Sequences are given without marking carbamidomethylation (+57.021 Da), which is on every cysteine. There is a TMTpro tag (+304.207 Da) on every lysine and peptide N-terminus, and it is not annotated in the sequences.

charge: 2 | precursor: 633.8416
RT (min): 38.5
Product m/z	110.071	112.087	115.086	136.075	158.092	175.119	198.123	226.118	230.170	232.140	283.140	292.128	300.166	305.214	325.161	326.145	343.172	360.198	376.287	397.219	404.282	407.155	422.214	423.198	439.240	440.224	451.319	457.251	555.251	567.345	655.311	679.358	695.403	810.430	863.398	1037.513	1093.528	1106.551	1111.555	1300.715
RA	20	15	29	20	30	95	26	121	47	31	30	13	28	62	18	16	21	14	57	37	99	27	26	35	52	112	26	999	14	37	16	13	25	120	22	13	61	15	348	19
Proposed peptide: VYQDPQGR (prob. 0.99)
Modified residues: only the fixed ones
Formula: C49[13C]7H88N14[15N]2O17
Calculated mass: 1265.6689 Da
Share of listed intensity explained: 74%
Bond coverage: 7 of 7
Protein: DNA damage-binding protein 1 (Ddb1, Q3U1J4)
Measured neutral mass: 1265.669 Da
Residues the ladder does not order: none
Interpreted peaks:
y1	175.119
y2	232.140
y3	360.198
y4	457.251
y7	863.398
b1	404.282
b2	567.345
b3	695.403
b4	810.430
y1-NH3	158.092
y3-NH3	343.172
y4-H2O	439.240
y4-NH3	440.224
y5-NH3	555.251
y7-H2O 2+	423.198
a1	376.287
int. PQ-CO	198.123
int. PQ	226.118
int. PQG	283.140
int. YQ	292.128
int. YQD	407.155
Imm-R-NH3	112.087
Imm-Y	136.075
intact tag	305.214

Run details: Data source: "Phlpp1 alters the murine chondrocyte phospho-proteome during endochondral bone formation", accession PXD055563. Material from Mus musculus was analysed. Recorded for this sample: material: chondrocytes; extract: total protein (unenriched); fraction: 10. The peptides result from digestion with trypsin. Data acquired on Orbitrap Fusion Lumos.